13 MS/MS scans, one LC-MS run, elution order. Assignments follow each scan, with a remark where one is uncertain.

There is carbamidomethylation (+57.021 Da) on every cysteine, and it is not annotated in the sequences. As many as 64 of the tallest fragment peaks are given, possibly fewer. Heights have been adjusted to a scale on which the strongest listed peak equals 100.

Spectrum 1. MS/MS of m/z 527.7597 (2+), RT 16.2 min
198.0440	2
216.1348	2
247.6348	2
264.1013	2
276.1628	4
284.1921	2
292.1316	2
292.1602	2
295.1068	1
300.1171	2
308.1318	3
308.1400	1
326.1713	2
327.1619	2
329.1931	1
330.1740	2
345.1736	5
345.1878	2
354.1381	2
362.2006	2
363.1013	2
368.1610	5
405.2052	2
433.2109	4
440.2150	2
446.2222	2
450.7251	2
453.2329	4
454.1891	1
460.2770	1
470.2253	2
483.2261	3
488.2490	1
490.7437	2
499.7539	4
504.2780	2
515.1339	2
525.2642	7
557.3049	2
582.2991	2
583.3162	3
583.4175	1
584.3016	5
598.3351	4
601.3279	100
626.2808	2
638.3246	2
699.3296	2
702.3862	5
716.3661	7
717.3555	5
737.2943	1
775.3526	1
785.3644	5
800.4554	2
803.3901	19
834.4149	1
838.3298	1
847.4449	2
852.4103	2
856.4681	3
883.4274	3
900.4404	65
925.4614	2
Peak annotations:
276.1628 → y(2)
292.1602 → y(5)-18(2+)
300.1171 → internal PSD
326.1713 → internal PVE
405.2052 → y(3)
450.7251 → y(8)(2+)
454.1891 → b(5)
490.7437 → y(9)-17(2+)
504.2780 → y(4)
583.3162 → y(5)-18
584.3016 → y(5)-17
601.3279 → y(5)
699.3296 → y(6)-17
716.3661 → y(6)
785.3644 → y(7)-18
803.3901 → y(7)
883.4274 → y(8)-17
900.4404 → y(8)
Plausible peptides: {"GPPSDPVETR": "very strong, 99%"}
Explained intensity: 68%; Bonds covered: 7 of 9; Neutral mass: 1053.505 Da

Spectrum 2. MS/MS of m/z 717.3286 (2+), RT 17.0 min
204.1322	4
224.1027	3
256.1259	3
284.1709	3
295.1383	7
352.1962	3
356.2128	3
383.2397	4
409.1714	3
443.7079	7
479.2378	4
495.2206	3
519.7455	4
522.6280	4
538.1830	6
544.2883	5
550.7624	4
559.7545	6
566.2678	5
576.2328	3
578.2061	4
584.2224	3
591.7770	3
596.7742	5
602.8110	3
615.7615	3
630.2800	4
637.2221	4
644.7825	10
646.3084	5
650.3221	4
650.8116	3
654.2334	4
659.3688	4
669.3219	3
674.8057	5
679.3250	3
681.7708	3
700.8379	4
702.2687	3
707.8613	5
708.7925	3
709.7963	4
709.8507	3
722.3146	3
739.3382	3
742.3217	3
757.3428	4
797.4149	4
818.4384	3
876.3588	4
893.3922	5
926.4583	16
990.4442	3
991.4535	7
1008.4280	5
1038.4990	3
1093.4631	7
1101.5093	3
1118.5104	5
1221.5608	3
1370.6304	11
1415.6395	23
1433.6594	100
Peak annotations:
544.2883 → y(4)
550.7624 → y(9)-18(2+)
559.7545 → y(9)(2+)
646.3084 → b(6)
650.8116 → y(11)-18(2+)
757.3428 → b(7)-18
926.4583 → y(8)-64
990.4442 → y(8)
1101.5093 → y(9)-17
1118.5104 → y(9)
1433.6594 → precursor
Plausible peptides: {"DTVQTTEDHIM(+15.99)K": "strong, 90%"}
Explained intensity: 39%; Bonds covered: 4 of 11; Neutral mass: 1432.643 Da

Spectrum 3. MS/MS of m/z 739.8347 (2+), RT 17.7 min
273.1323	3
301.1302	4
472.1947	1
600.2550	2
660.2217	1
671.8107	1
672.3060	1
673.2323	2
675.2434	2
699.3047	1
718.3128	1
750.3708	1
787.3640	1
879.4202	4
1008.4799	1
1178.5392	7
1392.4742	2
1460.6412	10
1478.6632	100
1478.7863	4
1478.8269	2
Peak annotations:
273.1323 → a(2)
301.1302 → b(2)
472.1947 → b(4)
600.2550 → b(5)
750.3708 → y(6)
879.4202 → y(7)
1178.5392 → y(10)
1478.6632 → precursor
Plausible peptides: {"HYGNQEEVSYPR": "strong, 90%"}
Explained intensity: 80%; Bonds covered: 4 of 11; Neutral mass: 1477.655 Da

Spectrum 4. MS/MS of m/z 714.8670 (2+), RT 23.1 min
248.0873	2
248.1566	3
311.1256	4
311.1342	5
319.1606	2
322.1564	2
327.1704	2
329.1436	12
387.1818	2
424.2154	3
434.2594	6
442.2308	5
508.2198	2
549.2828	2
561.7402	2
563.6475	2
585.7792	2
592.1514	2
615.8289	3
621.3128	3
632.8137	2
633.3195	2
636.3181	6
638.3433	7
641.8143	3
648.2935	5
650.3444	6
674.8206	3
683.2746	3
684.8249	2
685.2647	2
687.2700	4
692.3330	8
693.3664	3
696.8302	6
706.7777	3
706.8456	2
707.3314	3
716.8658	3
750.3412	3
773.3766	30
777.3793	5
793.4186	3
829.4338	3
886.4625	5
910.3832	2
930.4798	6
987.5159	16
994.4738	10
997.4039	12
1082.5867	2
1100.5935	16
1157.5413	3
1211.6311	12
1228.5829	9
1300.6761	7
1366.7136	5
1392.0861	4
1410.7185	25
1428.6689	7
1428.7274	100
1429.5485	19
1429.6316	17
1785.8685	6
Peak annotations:
248.1566 → y(2)
311.1342 → b(3)-18
329.1436 → b(3)
424.2154 → b(4)-18
434.2594 → y(4)
442.2308 → b(4)
549.2828 → y(5)
632.8137 → b(12)-18(2+)
633.3195 → b(12)-18(2+) iso1
636.3181 → y(6)
638.3433 → b(6)-18
641.8143 → b(12)(2+)
650.3444 → y(12)(2+)
773.3766 → y(7)
793.4186 → b(7)
886.4625 → y(8)
987.5159 → y(9)
1082.5867 → y(10)-18
1100.5935 → y(10)
1211.6311 → y(11)-17
1428.7274 → precursor
Plausible peptides: {"EAQLTIHSDSVTK": "very strong, 99%"}
Explained intensity: 53%; Bonds covered: 10 of 12; Neutral mass: 1427.719 Da

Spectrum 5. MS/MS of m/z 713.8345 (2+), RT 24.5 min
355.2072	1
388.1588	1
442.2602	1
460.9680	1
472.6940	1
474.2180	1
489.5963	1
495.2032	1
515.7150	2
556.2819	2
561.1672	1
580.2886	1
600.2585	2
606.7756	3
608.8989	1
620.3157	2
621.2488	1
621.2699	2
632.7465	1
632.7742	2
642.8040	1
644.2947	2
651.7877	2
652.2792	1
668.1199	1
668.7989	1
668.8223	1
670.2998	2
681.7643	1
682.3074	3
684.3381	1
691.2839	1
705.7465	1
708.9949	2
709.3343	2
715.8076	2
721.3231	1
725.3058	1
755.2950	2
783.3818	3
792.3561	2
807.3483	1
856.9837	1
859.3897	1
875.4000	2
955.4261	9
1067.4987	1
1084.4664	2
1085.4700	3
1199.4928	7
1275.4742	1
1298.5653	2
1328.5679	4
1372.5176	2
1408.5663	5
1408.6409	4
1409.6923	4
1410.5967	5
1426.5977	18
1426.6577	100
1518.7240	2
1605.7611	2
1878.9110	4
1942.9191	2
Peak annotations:
620.3157 → y(5)
783.3818 → y(6)
807.3483 → b(7)
955.4261 → y(8)
1084.4664 → y(9)
1199.4928 → y(10)
1298.5653 → y(11)
1426.6577 → precursor
Plausible peptides: {"KVDEGDYTCIAR": "strong, 90%"}
Explained intensity: 51%; Bonds covered: 6 of 11; Neutral mass: 1425.654 Da

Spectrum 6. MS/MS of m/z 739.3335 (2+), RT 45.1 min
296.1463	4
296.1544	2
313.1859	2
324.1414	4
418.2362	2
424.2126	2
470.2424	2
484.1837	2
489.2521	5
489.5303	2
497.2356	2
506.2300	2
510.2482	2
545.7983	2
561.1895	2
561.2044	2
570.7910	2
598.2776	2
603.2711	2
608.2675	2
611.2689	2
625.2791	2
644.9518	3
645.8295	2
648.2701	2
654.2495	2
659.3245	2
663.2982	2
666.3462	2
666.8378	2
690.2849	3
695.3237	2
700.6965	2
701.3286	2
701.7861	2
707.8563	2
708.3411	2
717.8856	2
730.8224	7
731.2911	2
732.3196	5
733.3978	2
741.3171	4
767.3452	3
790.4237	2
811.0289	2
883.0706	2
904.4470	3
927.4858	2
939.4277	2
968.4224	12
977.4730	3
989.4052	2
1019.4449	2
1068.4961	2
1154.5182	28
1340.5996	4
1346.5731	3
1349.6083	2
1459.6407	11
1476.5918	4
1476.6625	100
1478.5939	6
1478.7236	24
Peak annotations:
296.1544 → a(2)
324.1414 → b(2)
489.2521 → y(4)
510.2482 → b(4)
730.8224 → precursor-17(2+)
767.3452 → y(6)
968.4224 → y(8)
989.4052 → b(8)
1154.5182 → y(10)
1340.5996 → y(11)
Plausible peptides: {"HWSVSNYDGAWR": "strong, 90%"}
Explained intensity: 22%; Bonds covered: 5 of 11; Neutral mass: 1476.652 Da

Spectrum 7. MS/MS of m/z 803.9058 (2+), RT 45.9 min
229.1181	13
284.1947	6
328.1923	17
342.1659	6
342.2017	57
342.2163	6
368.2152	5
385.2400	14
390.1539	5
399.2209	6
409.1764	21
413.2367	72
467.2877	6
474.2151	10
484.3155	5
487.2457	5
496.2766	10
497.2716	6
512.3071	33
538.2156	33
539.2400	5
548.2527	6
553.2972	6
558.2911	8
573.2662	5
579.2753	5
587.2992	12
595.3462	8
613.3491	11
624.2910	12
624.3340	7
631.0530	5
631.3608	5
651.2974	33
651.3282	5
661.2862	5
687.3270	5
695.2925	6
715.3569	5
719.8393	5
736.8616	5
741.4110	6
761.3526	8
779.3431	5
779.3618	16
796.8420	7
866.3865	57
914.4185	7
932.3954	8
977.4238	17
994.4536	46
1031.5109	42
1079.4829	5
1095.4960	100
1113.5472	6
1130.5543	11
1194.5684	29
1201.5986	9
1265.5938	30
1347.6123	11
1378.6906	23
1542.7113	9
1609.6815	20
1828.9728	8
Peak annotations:
229.1181 → b(2)
284.1947 → internal LAV
342.2017 → b(3)
409.1764 → y(3)
413.2367 → b(4)
474.2151 → y(4)-64
484.3155 → a(5)
512.3071 → b(5)
538.2156 → y(4)
539.2400 → y(9)-18(2+)
548.2527 → y(9)(2+)
587.2992 → y(5)-64
595.3462 → b(6)-18
613.3491 → b(6)
624.2910 → y(11)-18(2+)
651.2974 → y(5)
715.3569 → y(6)-64
741.4110 → b(7)
761.3526 → y(6)-18
779.3618 → y(6)
866.3865 → y(7)
977.4238 → y(8)-17
994.4536 → y(8)
1095.4960 → y(9)
1194.5684 → y(10)
1201.5986 → y(11)-64
1265.5938 → y(11)
1378.6906 → y(12)
Plausible peptides: {"VELAVTQSQLEDM(+15.99)K": "very strong, 99%"}
Explained intensity: 70%; Bonds covered: 10 of 13; Neutral mass: 1605.797 Da

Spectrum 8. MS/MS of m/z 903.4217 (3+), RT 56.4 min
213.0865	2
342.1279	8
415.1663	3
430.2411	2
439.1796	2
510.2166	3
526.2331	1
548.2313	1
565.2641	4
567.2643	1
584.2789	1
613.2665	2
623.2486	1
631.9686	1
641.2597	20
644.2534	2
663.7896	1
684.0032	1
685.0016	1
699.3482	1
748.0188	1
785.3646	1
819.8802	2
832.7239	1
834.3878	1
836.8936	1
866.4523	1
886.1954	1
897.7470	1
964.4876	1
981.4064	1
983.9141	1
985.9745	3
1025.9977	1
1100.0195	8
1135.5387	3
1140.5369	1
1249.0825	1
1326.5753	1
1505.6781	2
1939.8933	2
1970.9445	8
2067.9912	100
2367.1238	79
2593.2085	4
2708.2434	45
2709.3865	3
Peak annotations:
213.0865 → b(2)
342.1279 → b(3)
430.2411 → y(3)
439.1796 → b(4)
510.2166 → b(5)
526.2331 → internal PEPAM
613.2665 → a(6)
623.2486 → b(6)-18
641.2597 → b(6)
832.7239 → y(22)(3+)
897.7470 → precursor-17(3+)
983.9141 → b(18)(2+)
985.9745 → y(17)(2+)
1025.9977 → y(18)-17(2+)
1100.0195 → y(19)(2+)
1135.5387 → y(20)(2+)
1970.9445 → y(17)
2067.9912 → y(18)
2367.1238 → y(21)
2593.2085 → y(23)
2708.2434 → precursor
Plausible peptides: {"DPEPAMPPTTTAESPFHCPSKPWK": "strong, 90%"}
Explained intensity: 88%; Bonds covered: 9 of 23; Neutral mass: 2707.243 Da

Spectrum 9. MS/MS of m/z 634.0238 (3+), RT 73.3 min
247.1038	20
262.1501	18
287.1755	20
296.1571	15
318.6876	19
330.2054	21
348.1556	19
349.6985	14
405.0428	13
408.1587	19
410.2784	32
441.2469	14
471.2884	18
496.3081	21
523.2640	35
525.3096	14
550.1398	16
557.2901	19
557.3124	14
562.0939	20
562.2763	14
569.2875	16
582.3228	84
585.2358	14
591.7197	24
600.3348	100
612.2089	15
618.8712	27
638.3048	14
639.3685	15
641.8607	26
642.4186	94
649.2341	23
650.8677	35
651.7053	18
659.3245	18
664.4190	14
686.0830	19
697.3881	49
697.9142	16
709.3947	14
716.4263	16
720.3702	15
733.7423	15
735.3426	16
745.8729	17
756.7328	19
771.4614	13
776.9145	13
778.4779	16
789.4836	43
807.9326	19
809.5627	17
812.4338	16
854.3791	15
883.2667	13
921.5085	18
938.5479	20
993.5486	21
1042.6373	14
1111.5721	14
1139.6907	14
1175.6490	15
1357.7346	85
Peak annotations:
582.3228 → b(6)-18
600.3348 → b(6)
618.8712 → y(12)-64(2+)
641.8607 → y(12)-18(2+)
642.4186 → y(6)
650.8677 → y(12)(2+)
659.3245 → internal PPLGM(+15.99)F
697.3881 → b(7)
771.4614 → y(7)-18
776.9145 → b(15)-17(2+)
789.4836 → y(7)
993.5486 → y(9)
1111.5721 → b(11)
Plausible peptides: {"AKLEGTPPLGM(+15.99)FPLTLAK": "strong, 90%"}
Explained intensity: 36%; Bonds covered: 5 of 17; Neutral mass: 1899.050 Da

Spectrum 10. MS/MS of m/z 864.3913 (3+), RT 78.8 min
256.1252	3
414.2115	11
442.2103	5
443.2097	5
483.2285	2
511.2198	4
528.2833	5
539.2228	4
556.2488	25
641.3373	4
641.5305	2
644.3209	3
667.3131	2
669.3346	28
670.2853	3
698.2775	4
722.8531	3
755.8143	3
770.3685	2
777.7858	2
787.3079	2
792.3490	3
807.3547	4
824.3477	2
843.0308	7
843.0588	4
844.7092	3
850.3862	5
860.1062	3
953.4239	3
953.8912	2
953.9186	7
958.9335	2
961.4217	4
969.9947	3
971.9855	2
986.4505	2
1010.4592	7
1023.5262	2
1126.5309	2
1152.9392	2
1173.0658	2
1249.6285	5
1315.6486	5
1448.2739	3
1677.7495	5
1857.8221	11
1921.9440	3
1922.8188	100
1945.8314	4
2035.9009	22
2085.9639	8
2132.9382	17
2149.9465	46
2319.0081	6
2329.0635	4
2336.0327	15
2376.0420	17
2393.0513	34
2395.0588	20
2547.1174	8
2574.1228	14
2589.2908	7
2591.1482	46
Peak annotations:
442.2103 → b(8)(2+)
539.2228 → b(5)-17
556.2488 → b(5)
669.3346 → b(6)
953.4239 → y(17)-17(2+)
953.9186 → y(17)-17(2+) iso1
958.9335 → b(18)-18(2+)
1922.8188 → y(17)
2035.9009 → y(18)
2376.0420 → y(21)-17
2393.0513 → y(21)
2591.1482 → precursor
Plausible peptides: {"(-17.03)-QSRNSIDVEGKEASFSDTMESYK": "weak, 60%"}
Neutral mass: 2590.152 Da

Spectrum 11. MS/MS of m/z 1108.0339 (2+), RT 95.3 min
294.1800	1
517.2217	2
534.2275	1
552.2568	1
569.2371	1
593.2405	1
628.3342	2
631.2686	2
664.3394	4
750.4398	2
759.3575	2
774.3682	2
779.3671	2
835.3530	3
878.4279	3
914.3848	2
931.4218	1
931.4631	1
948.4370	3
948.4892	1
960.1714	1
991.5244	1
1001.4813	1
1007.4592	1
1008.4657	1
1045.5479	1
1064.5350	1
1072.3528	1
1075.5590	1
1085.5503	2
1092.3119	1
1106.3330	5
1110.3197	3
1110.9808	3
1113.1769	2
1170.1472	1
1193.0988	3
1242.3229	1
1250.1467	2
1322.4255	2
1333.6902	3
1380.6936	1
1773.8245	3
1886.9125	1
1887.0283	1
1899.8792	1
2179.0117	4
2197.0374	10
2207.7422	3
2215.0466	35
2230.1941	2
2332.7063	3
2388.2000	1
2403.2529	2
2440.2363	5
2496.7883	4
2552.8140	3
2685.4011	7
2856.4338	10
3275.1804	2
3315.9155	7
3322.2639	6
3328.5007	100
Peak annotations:
294.1800 → y(2)
517.2217 → b(5)
631.2686 → b(6)
750.4398 → y(6)
835.3530 → b(8)
931.4218 → b(9)-17
948.4370 → b(9)
1380.6936 → y(11)
1899.8792 → y(16)
2215.0466 → precursor
Plausible peptides: {"VDTNSNGFICDLELTELFK": "strong, 90%"}
Explained intensity: 18%; Bonds covered: 7 of 18; Neutral mass: 2214.053 Da

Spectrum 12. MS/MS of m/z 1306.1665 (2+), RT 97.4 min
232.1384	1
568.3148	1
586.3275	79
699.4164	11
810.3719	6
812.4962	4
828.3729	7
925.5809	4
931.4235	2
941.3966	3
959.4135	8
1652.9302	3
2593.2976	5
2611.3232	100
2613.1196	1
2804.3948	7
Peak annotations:
232.1384 → y(2)
568.3148 → y(6)-18
586.3275 → y(6)
699.4164 → y(7)
810.3719 → b(7)-18
812.4962 → y(8)
828.3729 → b(7)
925.5809 → y(9)
931.4235 → a(8)
941.3966 → b(8)-18
959.4135 → b(8)
1652.9302 → y(16)
2611.3232 → precursor
Plausible peptides: {"TEFLSSYMPSTVDDIILIPGSLGR": "strong, 90%"}
Explained intensity: 95%; Bonds covered: 7 of 23; Neutral mass: 2610.318 Da

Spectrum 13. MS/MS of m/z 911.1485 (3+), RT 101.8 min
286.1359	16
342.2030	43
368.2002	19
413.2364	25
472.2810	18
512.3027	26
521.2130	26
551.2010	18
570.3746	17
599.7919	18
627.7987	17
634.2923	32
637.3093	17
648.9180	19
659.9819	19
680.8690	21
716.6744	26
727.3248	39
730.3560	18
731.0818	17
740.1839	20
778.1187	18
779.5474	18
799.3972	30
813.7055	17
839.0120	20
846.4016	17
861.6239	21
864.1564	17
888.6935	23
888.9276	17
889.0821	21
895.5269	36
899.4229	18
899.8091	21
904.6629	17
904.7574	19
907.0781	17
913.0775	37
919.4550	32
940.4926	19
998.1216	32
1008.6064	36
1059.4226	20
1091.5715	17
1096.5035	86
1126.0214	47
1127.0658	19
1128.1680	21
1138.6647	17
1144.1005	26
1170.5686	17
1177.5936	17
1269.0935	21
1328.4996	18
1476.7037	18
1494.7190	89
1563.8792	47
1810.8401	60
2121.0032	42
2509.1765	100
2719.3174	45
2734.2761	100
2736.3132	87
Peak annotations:
342.2030 → b(3)
413.2364 → b(4)
521.2130 → y(4)
634.2923 → y(5)
730.3560 → y(6)-17
895.5269 → b(8)
1008.6064 → b(9)
1096.5035 → y(9)
1476.7037 → y(13)-18
1494.7190 → y(13)
Plausible peptides: {"DILALQQLIGATPTSIGEYLIDCAR": "weak, 45%", "DILALQQLIGATPTSIGEYLLDCAR": "weak, 45%"}
Neutral mass: 2730.424 Da

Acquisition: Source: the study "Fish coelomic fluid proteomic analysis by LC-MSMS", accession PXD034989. Protease: trypsin. Measurements were performed with timsTOF Pro as the instrument.